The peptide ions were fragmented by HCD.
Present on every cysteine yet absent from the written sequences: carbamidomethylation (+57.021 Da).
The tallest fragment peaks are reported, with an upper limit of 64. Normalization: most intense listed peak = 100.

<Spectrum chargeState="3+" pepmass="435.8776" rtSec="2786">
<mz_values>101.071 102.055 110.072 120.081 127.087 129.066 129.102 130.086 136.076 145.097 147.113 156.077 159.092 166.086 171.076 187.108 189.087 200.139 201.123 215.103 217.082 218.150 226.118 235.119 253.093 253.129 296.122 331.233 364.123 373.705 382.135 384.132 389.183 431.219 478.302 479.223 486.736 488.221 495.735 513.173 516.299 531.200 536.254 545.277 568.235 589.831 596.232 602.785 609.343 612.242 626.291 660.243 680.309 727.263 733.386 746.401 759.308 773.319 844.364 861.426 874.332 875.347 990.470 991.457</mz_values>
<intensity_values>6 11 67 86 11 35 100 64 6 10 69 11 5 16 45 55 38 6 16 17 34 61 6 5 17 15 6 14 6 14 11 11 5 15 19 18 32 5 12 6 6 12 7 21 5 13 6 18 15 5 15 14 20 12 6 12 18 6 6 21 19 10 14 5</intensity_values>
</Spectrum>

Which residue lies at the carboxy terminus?
K, lysine.

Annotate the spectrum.
- imm(E), 102.06
- imm(H), 110.07
- imm(F), 120.08
- y1-H2O, 129.10
- y1-NH3, 130.09
- y1, 147.11
- internal-DV-CO, 187.11
- a2, 189.09
- y2-H2O, 200.14
- y2-NH3, 201.12
- internal-DV, 215.10
- b2, 217.08
- y2, 218.15
- internal-DH, 253.09
- y3, 331.23
- internal-EDH-H2O, 364.12
- y6^2+, 373.71
- internal-EDH, 382.14
- internal-DHM, 384.13
- y7^2+, 431.22
- y4, 478.30
- y8-H2O^2+, 486.74
- y8^2+, 495.74
- internal-EDHM, 513.17
- internal-DHMF, 531.20
- y9^2+, 545.28
- y10^2+, 602.79
- y5, 609.34
- y6, 746.40
- y7, 861.43
- y8, 990.47

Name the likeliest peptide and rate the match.
1) TDVEDHMFIAK (99%)

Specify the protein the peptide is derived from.
Cytosolic 10-formyltetrahydrofolate dehydrogenase (ALDH1L1, O75891), residues 792 to 802.